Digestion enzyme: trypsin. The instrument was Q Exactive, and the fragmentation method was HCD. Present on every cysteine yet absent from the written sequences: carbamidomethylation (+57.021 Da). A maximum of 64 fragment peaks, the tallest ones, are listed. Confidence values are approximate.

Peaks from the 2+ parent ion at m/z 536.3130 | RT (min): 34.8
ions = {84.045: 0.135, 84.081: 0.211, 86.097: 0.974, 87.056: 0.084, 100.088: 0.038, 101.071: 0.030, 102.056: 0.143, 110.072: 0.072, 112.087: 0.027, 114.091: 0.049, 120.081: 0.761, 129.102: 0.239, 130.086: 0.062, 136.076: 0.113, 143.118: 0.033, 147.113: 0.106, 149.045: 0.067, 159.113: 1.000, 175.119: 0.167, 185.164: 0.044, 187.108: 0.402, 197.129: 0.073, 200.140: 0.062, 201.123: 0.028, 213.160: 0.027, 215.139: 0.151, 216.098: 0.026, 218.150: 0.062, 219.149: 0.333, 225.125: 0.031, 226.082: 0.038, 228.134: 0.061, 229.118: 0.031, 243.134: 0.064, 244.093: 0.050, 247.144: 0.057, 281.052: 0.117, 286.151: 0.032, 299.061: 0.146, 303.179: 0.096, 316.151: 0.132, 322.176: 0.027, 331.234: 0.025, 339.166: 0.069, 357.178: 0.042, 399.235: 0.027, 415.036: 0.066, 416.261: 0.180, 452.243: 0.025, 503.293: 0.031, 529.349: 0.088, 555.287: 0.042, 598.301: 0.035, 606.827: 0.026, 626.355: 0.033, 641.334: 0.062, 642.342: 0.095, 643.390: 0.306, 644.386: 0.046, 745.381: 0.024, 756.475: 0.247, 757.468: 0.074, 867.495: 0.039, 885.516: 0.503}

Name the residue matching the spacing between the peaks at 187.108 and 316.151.
Measured gap 129.043 versus residue mass 129.043: a match to glutamate (E).

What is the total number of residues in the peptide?
It contains 9 residues.

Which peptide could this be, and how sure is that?
SVELNILQR, firm, 99%

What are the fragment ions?
159.113 (a(2)), 86.097 (imm L/I), 885.516 (y(7)), 187.108 (b(2)), 643.390 (y(5)), 756.475 (y(6)), 416.261 (y(3)), 175.119 (y(1)), 215.139 (int. EL-CO), 102.056 (imm E), 84.045 (imm E-H2O), 316.151 (b(3)), 303.179 (y(2)), 529.349 (y(4)), 87.056 (imm N), 339.166 (int. ELN-H2O), 243.134 (int. EL), 200.140 (int. LN-CO), 228.134 (int. LN), 357.178 (int. ELN), 286.151 (y(2)-NH3), 229.118 (int. VE), 225.125 (int. EL-H2O), 101.071 (imm Q), 201.123 (int. VE-CO), 112.087 (imm R-NH3), 399.235 (y(3)-NH3)

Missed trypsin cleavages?
No.

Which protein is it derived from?
Pyrophosphate--fructose 6-phosphate 1-phosphotransferase (pfp, B0MJ10, Anaerostipes caccae), residues 293 to 301.

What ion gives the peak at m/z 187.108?
What appears at m/z 187.108 is b(2), namely the first 2 residues (SV), charge 1+.

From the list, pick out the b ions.
b2 and b3.